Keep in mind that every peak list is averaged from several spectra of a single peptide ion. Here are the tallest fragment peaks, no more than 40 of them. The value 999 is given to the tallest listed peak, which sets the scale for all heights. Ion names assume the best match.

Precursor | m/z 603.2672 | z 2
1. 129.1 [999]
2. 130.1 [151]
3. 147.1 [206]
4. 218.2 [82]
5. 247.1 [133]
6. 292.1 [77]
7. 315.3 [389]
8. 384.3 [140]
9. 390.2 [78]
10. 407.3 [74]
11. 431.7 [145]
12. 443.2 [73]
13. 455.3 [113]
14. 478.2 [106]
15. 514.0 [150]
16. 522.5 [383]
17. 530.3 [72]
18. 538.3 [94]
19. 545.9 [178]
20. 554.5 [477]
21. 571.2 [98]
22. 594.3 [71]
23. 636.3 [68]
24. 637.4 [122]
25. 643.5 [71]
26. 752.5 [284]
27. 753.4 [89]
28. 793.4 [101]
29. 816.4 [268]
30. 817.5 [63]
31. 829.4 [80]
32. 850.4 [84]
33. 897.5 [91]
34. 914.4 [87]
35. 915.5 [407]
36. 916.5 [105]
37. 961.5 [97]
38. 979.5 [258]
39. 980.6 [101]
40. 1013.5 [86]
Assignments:
y1	147.1
y2	218.2
y3	315.3
y8	914.4
b2	292.1
b3	407.3
y1-H2O	129.1
y4-H3PO4	384.3
y5-H3PO4	455.3
y8-H3PO4	816.4
y9-H3PO4	979.5
b3-NH3	390.2
b5-NH3	636.3
b7-H3PO4	793.4
b9-H3PO4	961.5
a4	478.2
p-H3PO4++	554.5
p-H2O++	594.3
y8-H3PO4 isotope	817.5
y9-H3PO4 isotope	980.6
Likeliest peptide: KYDVM[Oxidation]AS[Phospho]PAK
Estimated confidence: almost certain
Modifications: oxidation on M5 and phosphorylation on S7
Elemental formula: C49H81N12O19PS
Share of listed intensity explained: 57%
Protein: Retinoblastoma-related protein 3 (RBR3, Q3LXA7)
Position in protein: 376-385
Order not shown by the fragments: K1-Y2, V4-S7

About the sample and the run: Taxon: Zea mays. Tandem mass spectra were obtained by HCD. Fragment tolerance: 0.5 m/z.